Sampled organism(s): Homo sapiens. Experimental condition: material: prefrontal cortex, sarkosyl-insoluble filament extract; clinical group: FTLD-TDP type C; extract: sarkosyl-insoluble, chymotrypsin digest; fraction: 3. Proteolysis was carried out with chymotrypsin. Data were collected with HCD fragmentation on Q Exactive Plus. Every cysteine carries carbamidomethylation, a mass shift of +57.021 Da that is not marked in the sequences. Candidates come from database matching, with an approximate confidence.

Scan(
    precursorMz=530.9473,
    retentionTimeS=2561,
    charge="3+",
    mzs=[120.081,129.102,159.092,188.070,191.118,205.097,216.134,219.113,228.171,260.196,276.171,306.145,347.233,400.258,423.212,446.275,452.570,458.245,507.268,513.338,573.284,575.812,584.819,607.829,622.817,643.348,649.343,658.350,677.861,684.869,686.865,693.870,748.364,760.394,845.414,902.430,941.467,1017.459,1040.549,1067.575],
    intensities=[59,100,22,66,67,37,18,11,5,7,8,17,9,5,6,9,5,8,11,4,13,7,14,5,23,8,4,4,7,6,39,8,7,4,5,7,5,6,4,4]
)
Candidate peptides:
1. AFKVKDGPGGKEATW: 99%
Monoisotopic mass: 1589.8202 Da | Explained intensity: 61% | Backbone bonds with an ion: 11 of 14 | Protein's organism: Homo sapiens | Precursor neutral mass: 1589.820 Da
Fragment matches:
| m/z | ion |
|---|---|
| 120.08 | imm F |
| 159.09 | imm W |
| 191.12 | a2 |
| 205.10 | y1 |
| 219.11 | b2 |
| 228.17 | int(KV) |
| 276.17 | int(FK) |
| 306.15 | y2 |
| 423.21 | y8^2+ |
| 446.28 | b4 |
| 458.25 | y13^3+ |
| 507.27 | y14^3+ |
| 573.28 | y11^2+ |
| 607.83 | b12^2+ |
| 622.82 | y12^2+ |
| 643.35 | b13^2+ |
| 677.86 | y13-H2O^2+ |
| 684.87 | b14-H2O^2+ |
| 686.87 | y13^2+ |
| 693.87 | b14^2+ |
| 748.36 | y7 |
| 760.39 | y14^2+ |
| 845.41 | y8 |
| 902.43 | y9 |
| 1017.46 | y10 |